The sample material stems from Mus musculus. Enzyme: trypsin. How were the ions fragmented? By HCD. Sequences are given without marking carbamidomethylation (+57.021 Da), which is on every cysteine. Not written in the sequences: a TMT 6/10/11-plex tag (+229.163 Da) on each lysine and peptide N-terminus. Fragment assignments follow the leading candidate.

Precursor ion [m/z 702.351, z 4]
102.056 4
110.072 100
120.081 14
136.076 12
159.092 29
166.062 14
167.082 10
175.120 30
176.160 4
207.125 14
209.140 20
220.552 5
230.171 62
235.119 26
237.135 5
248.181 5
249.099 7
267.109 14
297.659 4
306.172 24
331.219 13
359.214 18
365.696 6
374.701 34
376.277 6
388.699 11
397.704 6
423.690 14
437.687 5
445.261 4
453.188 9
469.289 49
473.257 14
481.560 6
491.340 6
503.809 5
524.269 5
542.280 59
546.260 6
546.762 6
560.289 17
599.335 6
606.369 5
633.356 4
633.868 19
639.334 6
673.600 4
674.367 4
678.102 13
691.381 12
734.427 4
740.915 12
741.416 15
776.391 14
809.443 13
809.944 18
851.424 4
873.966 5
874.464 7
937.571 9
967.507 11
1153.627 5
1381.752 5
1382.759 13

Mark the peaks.
mz,ion
110.07,imm(H)
230.17,tag ion
542.28,b_3-H3PO4
469.29,y_5++
175.12,y_1
159.09,imm(W)
235.12,PH internal
209.14,HV-CO internal
633.87,y_8++
359.21,b_1
809.94,y_11++ iso1
741.42,y_10++ iso1
776.39,b_5-H3PO4
267.11,EH internal
207.13,PH-CO internal
473.26,b_2
809.44,y_11++
691.38,y_9++
136.08,imm(Y)
740.92,y_10++
388.70,b_5-H3PO4++
453.19,HWE internal
937.57,y_5
249.10,EH-H2O internal
874.46,y_12++ iso1
639.33,b_4-H3PO4
546.76,b_7-H3PO4++ iso1
546.26,b_7-H3PO4++
1381.75,y_9
237.14,HV internal
437.69,b_5++
873.97,y_12++
102.06,imm(E)
445.26,a_2

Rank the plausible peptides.
ENS[Phospho]PHWEHVDLTDIYKER
Conf.: 0.99

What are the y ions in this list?
y1, y5, y8, y9, y10, y11 and y12.